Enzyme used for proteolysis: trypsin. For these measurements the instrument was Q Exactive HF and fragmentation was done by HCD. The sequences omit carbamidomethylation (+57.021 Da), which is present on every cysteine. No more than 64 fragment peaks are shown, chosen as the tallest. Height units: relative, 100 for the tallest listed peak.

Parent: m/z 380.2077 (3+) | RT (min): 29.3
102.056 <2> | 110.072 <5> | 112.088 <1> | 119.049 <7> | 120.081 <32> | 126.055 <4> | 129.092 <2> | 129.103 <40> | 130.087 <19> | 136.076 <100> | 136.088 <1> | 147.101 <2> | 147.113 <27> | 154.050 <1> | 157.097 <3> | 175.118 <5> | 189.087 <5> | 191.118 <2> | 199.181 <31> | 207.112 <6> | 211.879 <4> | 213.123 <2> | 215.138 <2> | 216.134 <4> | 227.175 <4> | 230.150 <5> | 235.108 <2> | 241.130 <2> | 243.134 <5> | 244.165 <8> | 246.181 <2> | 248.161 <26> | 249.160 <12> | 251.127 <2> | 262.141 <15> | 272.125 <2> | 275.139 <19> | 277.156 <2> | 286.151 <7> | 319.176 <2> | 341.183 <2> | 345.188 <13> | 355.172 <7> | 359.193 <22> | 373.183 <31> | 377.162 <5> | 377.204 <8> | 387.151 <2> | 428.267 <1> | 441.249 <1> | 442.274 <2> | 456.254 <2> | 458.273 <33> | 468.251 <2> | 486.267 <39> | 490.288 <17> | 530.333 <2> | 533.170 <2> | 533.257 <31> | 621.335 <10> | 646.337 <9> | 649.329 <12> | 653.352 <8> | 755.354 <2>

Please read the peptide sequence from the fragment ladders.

For precursor m/z 380.2077 and charge 3+: neutral mass 1137.601 Da.

From a start of water plus a proton (19.018), the y ions read from the C-terminal end:
y1 147.113: +128.095 = K
y2 248.161: +101.048 = T
y3 377.204: +129.043 = E
y4 490.288: +113.084 = L/I
y5 653.352: +163.064 = Y
Remaining mass between the last y ion and MH+: 485.26 = a gap (residues unknown)

We read the b series from the N-terminus, starting from a proton (1.007):
b2 286.151: +285.144 = a gap that fits E + R, or V + W (order open)
b3 373.183: +87.032 = S
b4 486.267: +113.084 = L/I
b5 649.329: +163.062 = Y

Partial sequence: <gap 285.144>SLYLETK. L = Leu or Ile.

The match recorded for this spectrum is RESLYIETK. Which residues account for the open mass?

285.144 = RE (calculated 285.144)
The peptide's calculated mass is 1137.603 Da.

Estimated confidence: almost certain, 99%
Ions assigned: 147.113 = y1, 248.161 = y2, 377.204 = y3, 490.288 = y4, 653.352 = y5, 286.151 = b2, 373.183 = b3, 486.267 = b4, 649.329 = b5, 129.103 = y1-H2O, 130.087 = y1-NH3, 230.150 = y2-H2O, 359.193 = y3-H2O, 355.172 = b3-H2O, 468.251 = b4-H2O, 345.188 = a3, 458.273 = a4, 621.335 = a5, 215.138 = int. IE-CO, 243.134 = int. IE, 249.160 = int. LY-CO, 277.156 = int. LY, 102.056 = immonium E, 112.088 = immonium R-NH3, 136.076 = immonium Y